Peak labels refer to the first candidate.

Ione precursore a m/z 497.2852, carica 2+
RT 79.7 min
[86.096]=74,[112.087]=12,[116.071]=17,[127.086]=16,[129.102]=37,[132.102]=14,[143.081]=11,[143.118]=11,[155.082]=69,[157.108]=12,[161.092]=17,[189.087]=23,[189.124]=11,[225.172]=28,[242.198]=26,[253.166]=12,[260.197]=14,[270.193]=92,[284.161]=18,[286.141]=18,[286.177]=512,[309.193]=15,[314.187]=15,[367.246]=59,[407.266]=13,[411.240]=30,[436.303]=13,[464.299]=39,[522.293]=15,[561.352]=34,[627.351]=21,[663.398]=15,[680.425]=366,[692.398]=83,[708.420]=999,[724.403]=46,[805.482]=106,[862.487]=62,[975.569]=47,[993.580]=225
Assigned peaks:
86.096,imm. L/I
132.102,y1
161.092,a2
189.087,b2
260.197,y2
284.161,b3-18
407.266,y3
522.293,y4
692.398,y6
805.482,y7
Rank 1: STIGIDFKI, 90%
Calculated mass: 992.5542 Da
Mass error: +1.6 ppm
Share of listed intensity explained: 12%
Backbone bonds with an ion: 6 of 8
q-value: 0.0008
Probably co-isolated: RLPPPFPGL (2+, m/z 497.30): y2 189.124, b2 270.193, y3 286.177, b3 367.246, b4 464.299, b5 561.352, y6 627.351, b6 708.420, y7 724.403

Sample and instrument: Species: Homo sapiens. No protease step here; the peptides were measured undigested. Acquisition was done on Orbitrap Fusion.